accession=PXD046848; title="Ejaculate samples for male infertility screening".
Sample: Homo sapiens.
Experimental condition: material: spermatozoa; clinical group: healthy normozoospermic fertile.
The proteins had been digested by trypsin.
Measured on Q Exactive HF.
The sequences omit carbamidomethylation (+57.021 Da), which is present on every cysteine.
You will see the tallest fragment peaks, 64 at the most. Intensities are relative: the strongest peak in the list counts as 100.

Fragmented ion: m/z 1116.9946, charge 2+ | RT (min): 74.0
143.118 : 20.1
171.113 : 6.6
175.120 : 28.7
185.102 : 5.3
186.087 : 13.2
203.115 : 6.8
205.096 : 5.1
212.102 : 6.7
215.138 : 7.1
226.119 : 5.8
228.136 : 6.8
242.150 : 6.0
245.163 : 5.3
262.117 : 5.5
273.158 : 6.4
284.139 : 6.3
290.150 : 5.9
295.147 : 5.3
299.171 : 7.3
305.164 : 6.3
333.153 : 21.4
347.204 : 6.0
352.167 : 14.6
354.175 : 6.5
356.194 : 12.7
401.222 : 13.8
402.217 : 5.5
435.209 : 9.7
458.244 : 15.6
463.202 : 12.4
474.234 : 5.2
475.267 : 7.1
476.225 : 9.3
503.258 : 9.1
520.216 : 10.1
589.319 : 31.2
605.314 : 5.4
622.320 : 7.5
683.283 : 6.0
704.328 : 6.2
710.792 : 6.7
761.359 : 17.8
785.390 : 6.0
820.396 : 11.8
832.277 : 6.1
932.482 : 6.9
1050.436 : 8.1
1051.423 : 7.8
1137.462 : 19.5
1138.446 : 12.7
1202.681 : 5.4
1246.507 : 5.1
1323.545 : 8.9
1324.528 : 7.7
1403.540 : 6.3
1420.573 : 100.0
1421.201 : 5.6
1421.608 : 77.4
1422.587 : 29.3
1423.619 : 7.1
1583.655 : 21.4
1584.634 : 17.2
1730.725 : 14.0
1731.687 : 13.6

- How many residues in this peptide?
  18 residues.

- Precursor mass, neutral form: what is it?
  It comes to 2231.975 Da, via (m/z − 1.00728) × 2.

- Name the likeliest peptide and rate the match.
  #1 GIQGFFYPWSCEGDIWDR (firm, 99%)

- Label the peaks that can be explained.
  143.118 a(2), 171.113 b(2), 175.120 y(1), 186.087 int QG, 205.096 int GF, 242.150 int IQ, 284.139 int PW, 290.150 y(2), 295.147 int FF, 299.171 b(3), 333.153 int QGF, 352.167 int GFF, 356.194 b(4), 475.267 a(5), 476.225 y(3), 503.258 b(5), 589.319 y(4), 704.328 y(5), 710.792 y(11)^2+, 761.359 y(6), 1050.436 y(8), 1137.462 y(9), 1323.545 y(10), 1420.573 y(11), 1583.655 y(12), 1730.725 y(13)

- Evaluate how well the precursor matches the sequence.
  The calculated m/z equals 1116.9940; accordingly, the error equals +0.5 ppm.

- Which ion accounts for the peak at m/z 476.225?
  It is y(3) at m/z 476.225: the last 3 residues (WDR), charge 1+.

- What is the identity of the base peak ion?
  The signal at m/z 1420.573 corresponds to y(11), namely the last 11 residues (PWSCEGDIWDR), charge 1+.

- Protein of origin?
  Transmembrane protein 190 (TMEM190, Q8WZ59), residues 23 to 40.